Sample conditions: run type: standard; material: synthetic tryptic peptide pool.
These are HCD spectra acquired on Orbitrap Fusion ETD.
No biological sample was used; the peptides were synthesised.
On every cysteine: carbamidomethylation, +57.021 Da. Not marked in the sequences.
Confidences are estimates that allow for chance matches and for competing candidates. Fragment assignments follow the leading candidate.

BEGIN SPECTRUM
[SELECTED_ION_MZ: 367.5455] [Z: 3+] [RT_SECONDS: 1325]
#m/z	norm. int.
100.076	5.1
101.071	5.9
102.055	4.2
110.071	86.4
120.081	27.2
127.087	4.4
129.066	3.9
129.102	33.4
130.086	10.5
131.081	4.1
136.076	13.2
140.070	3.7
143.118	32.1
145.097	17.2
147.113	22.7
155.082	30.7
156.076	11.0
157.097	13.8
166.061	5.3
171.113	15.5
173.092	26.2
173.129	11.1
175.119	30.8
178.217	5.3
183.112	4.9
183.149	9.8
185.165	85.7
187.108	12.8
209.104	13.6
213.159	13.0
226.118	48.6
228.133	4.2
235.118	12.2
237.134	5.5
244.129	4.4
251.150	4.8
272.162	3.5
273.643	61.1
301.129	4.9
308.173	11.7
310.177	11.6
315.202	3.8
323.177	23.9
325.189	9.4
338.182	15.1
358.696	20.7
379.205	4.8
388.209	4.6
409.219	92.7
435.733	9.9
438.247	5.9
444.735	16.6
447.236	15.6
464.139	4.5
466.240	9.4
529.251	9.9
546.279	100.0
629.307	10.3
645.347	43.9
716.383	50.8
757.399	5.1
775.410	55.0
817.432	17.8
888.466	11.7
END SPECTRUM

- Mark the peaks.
  110.071: immonium H | 136.076: immonium Y | 143.118: int. VA-CO | 145.097: int. AT-CO | 155.082: int. AT-H2O | 171.113: int. VA | 173.092: int. AT | 175.119: y1 | 185.165: a2 | 209.104: int. HA | 213.159: b2 | 226.118: int. ATA-H2O | 237.134: int. VH | 244.129: int. ATA | 272.162: int. VAT | 273.643: y4^2 | 308.173: int. AVH | 323.177: y5^2 | 338.182: y2 | 358.696: y6^2 | 379.205: int. AVHA | 409.219: y3 | 435.733: y8-H2O^2 | 444.735: y8^2 | 529.251: y4-NH3 | 546.279: y4 | 645.347: y5 | 716.383: y6 | 817.432: y7 | 888.466: y8

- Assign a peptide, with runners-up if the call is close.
  1. LVATAVHAYR, probability 0.99